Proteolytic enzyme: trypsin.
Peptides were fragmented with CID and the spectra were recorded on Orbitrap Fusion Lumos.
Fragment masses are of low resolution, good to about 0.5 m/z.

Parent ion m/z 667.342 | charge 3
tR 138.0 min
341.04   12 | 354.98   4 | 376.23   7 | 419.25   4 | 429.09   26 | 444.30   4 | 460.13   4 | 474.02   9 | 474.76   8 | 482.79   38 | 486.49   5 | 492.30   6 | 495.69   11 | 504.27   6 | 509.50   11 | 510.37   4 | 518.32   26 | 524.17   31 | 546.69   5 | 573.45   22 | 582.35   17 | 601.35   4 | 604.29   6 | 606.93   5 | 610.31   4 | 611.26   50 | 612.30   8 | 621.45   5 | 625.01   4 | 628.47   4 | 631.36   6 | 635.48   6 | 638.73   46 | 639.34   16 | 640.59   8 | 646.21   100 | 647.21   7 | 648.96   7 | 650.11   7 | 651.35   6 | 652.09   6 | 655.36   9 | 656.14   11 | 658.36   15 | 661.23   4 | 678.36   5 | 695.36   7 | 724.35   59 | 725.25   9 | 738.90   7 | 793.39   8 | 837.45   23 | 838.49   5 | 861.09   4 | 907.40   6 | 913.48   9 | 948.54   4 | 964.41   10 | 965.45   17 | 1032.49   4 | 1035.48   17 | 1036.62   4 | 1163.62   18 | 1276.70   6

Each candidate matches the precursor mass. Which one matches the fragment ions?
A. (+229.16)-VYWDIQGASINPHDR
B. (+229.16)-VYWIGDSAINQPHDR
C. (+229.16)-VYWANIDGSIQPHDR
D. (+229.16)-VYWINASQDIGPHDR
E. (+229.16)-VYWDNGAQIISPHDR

(E)
Per candidate, the matched b and y ions number 10 for A, 5 for B, 5 for C, 4 for D and 18 for E.

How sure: very strong, 99%
Assigned peaks:
m/z 419.25: y7^2
m/z 482.79: b6^2 or y8^2
m/z 492.30: b2
m/z 518.32: b7^2
m/z 524.17: y4
m/z 573.45: b8-H2O^2
m/z 582.35: b8^2
m/z 604.29: y11^2
m/z 611.26: y5
m/z 612.30: y5 13C
m/z 638.73: b9^2
m/z 678.36: b3
m/z 695.36: b10^2
m/z 724.35: y6
m/z 725.25: y6 13C
m/z 738.90: b11^2
m/z 793.39: b4
m/z 837.45: y7
m/z 838.49: y7 13C
m/z 907.40: b5
m/z 913.48: b14^2
m/z 964.41: b6
m/z 965.45: y8
m/z 1035.48: b7
m/z 1163.62: b8
m/z 1276.70: b9